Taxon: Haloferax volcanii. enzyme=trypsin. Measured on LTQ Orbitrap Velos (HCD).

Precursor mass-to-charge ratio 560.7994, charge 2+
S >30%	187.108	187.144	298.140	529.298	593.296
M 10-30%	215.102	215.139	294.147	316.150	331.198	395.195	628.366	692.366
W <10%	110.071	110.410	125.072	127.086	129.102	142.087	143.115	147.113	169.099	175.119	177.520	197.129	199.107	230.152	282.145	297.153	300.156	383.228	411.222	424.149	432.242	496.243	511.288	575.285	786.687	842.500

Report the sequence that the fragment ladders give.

Precursor: m/z 560.7994; charge: 2+; neutral mass: 1119.584 Da.

y ions, from the C-terminus, starting at water plus a proton (19.018):
y1 147.113: +128.095 = K
y2 294.147: +147.034 = M(+15.99)
y3 395.195: +101.048 = T
y4 496.243: +101.048 = T
y5 593.296: +97.053 = P
y6 692.366: +99.070 = V
Subtracting the last y ion from MH+: 428.23 = an unresolved gap

Here is the b series, read from the N-terminus and starting from a proton (1.007):
b2 215.102: +214.095 = tentatively D + V, order unknown
b3 316.150: +101.048 = T

Given the precursor mass, the b ion at 316.150 and the y ion at 692.366 break bonds that are 113.08 apart: L/I

So far the sequence reads <gap 214.095>TLVPTTM(+15.99)K, with masses in place of the unread parts. Mass does not tell L from I, so L stands for either.

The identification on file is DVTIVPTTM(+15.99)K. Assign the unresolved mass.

- DV: calculated 214.095, observed 214.095
The peptide's calculated mass is 1119.585 Da.

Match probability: 0.99
Fragment assignments:
  129.102 y1-H2O
  147.113 y1
  187.108 a2
  187.144 int(TI-CO)
  197.129 int(VP)
  199.107 int(PT)
  215.102 b2
  215.139 int(TI)
  230.152 y2-CH4SO
  282.145 int(PTT-H2O)
  294.147 y2
  297.153 y5^2+
  298.140 b3-H2O
  300.156 int(PTT)
  316.150 b3
  331.198 y3-CH4SO
  395.195 y3
  411.222 b4-H2O
  432.242 y4-CH4SO
  496.243 y4
  529.298 y5-CH4SO
  575.285 y5-H2O
  593.296 y5
  628.366 y6-CH4SO
  692.366 y6
  842.500 y8-CH4SO